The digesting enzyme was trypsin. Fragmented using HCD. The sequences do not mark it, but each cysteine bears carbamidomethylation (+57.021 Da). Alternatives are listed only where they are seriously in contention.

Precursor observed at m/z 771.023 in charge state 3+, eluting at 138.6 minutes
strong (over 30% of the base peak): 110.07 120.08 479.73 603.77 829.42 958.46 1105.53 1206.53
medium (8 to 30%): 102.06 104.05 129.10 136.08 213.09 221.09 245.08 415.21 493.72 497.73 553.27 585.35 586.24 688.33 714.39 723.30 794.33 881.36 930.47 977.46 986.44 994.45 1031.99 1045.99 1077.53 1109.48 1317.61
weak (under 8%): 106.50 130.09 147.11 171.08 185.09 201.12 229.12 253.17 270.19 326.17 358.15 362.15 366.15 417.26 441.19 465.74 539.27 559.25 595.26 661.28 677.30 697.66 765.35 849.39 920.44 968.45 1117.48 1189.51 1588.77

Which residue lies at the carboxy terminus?
Alanine, symbol A.

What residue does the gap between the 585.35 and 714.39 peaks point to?
Measured gap 129.04 versus residue mass 129.04: a match to glutamate (E).

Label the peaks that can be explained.
221.09: y2; 358.15: y3; 586.24: y5; 723.30: y6; 362.15: y6^2; 794.33: y7; 881.36: y8; 441.19: y8^2; 994.45: y9; 497.73: y9^2; 1109.48: y10; 1206.53: y11; 603.77: y11^2; 677.30: y12^2; 270.19: b2; 417.26: b3; 585.35: b5; 714.39: b6; 829.42: b7; 415.21: b7^2; 958.46: b8; 479.73: b8^2; 1105.53: b9; 553.27: b9^2; 1317.61: b11; 1588.77: b14; 920.44: b16^2; 977.46: b17^2; 1045.99: b18^2; 1189.51: y11-NH3; 595.26: y11-NH3^2; 253.17: b2-NH3; 968.45: b17-H2O^2; 930.47: a8; 1077.53: a9; 765.35: p-NH3^3; 185.09: PD-CO internal; 201.12: LS internal; 213.09: PD internal; 229.12: DL internal; 245.08: ED internal; 326.17: PDL internal; 366.15: HNN internal; 102.06: E immonium; 104.05: M immonium; 110.07: H immonium; 120.08: F immonium

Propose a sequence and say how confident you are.
LRFPAEDEFPDLSAHNNHMA - confident, 99%

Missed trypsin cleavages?
Yes, 1; the enzyme did not cut after R2.

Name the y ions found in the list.
y2, y3, y5, y6, y7, y8, y9, y10, y11 and y12.